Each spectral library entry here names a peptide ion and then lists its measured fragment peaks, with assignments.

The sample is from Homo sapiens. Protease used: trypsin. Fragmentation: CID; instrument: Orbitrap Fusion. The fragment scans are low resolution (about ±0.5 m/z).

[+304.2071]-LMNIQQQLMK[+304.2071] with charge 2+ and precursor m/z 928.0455
<peaks>
- peak(1702.14, 15)
- peak(1701.09, 74)
- peak(1700.02, 73)
- peak(1699.04, 72)
- peak(1698.02, 43)
- peak(1697.07, 40)
- peak(1696.09, 64)
- peak(1695.01, 14)
- peak(1625.97, 24)
- peak(1438.89, 19) (y9+i)
- peak(1437.88, 64) (y9)
- peak(1405.90, 22) (b9+i)
- peak(1404.89, 76) (b9)
- peak(1306.85, 54) (y8)
- peak(1274.81, 22) (b8+i)
- peak(1273.86, 74) (b8)
- peak(1192.81, 26) (y7)
- peak(1161.70, 15) (b7+i)
- peak(1160.71, 62) (b7)
- peak(1080.75, 17) (y6+i)
- peak(1079.73, 57) (y6)
- peak(1073.68, 29)
- peak(1072.89, 14)
- peak(1062.70, 26) (y6-17)
- peak(1061.76, 14)
- peak(1059.81, 15)
- peak(1059.19, 18)
- peak(1056.56, 11)
- peak(1033.67, 13) (b6+i)
- peak(1032.69, 47) (b6)
- peak(1019.22, 21)
- peak(1004.38, 12)
- peak(997.18, 12)
- peak(996.42, 55)
- peak(951.60, 32) (y5)
- peak(934.58, 17) (y5-17)
- peak(920.19, 19)
- peak(919.47, 100) (precursor-18^2)
- peak(917.57, 11)
- peak(915.93, 11)
- peak(912.16, 12)
- peak(911.13, 16)
- peak(910.30, 17)
- peak(909.03, 13)
- peak(906.62, 15)
- peak(905.56, 14) (b5+i)
- peak(904.63, 65) (b5)
- peak(894.66, 15)
- peak(889.93, 11)
- peak(886.44, 11)
- peak(823.62, 32) (y4)
- peak(806.56, 16) (y4-17)
- peak(777.55, 13) (b4+i)
- peak(776.56, 65) (b4)
- peak(775.71, 14)
- peak(748.51, 14) (a4)
- peak(695.51, 51) (y3)
- peak(664.45, 11) (b3+i)
- peak(663.45, 47) (b3)
- peak(582.39, 65) (y2)
- peak(549.38, 31) (b2)
- peak(451.37, 65) (y1)
- peak(418.33, 46) (b1)
- peak(390.33, 13) (a1)
</peaks>
Confidence: near certain, 99%

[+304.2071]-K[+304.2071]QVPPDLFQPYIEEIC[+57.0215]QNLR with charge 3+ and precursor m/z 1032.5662
<peaks>
- peak(1822.89, 11) (y14)
- peak(1661.89, 12) (b9)
- peak(1471.32, 17)
- peak(1470.53, 34)
- peak(1461.89, 8)
- peak(1436.64, 18)
- peak(1435.63, 44) (y11+i)
- peak(1434.71, 72) (y11)
- peak(1337.65, 12) (y10)
- peak(1323.30, 11)
- peak(1322.36, 22)
- peak(1226.73, 8)
- peak(1205.37, 8)
- peak(1203.44, 11)
- peak(1175.71, 13)
- peak(1174.59, 8) (y9)
- peak(1150.33, 9)
- peak(1147.40, 13) (b14^2)
- peak(1138.87, 8)
- peak(1117.61, 10)
- peak(1108.80, 8)
- peak(1106.93, 7) (y18-18^2)
- peak(1082.78, 11) (b13^2)
- peak(1081.53, 11)
- peak(1067.46, 13)
- peak(1066.80, 58) (y17^2)
- peak(1062.57, 9) (y8+i)
- peak(1061.44, 21) (y8)
- peak(1057.75, 9) (y17-18^2)
- peak(1021.71, 16)
- peak(1020.01, 10)
- peak(1018.89, 8)
- peak(1017.43, 14)
- peak(1012.78, 7)
- peak(997.94, 11)
- peak(989.54, 10)
- peak(988.21, 61)
- peak(985.82, 11)
- peak(978.32, 34)
- peak(975.75, 8)
- peak(965.70, 24) (b3+i)
- peak(964.64, 42) (b3)
- peak(963.66, 8)
- peak(961.70, 13) (b11^2)
- peak(950.15, 10)
- peak(935.77, 16)
- peak(933.53, 9) (y7+i)
- peak(932.45, 12) (y7)
- peak(926.74, 10)
- peak(882.40, 14)
- peak(881.38, 10)
- peak(870.36, 8)
- peak(865.55, 9) (b2)
- peak(832.48, 12)
- peak(831.59, 100) (b9^2)
- peak(823.16, 8)
- peak(767.55, 34) (b8^2)
- peak(718.05, 12) (y11^2)
- peak(694.11, 9) (b7^2)
- peak(638.17, 10)
- peak(637.47, 43) (b6^2)
- peak(482.95, 34) (b3^2)
- peak(468.77, 9)
- peak(433.30, 11) (b2^2)
</peaks>
Confidence: near certain, 99%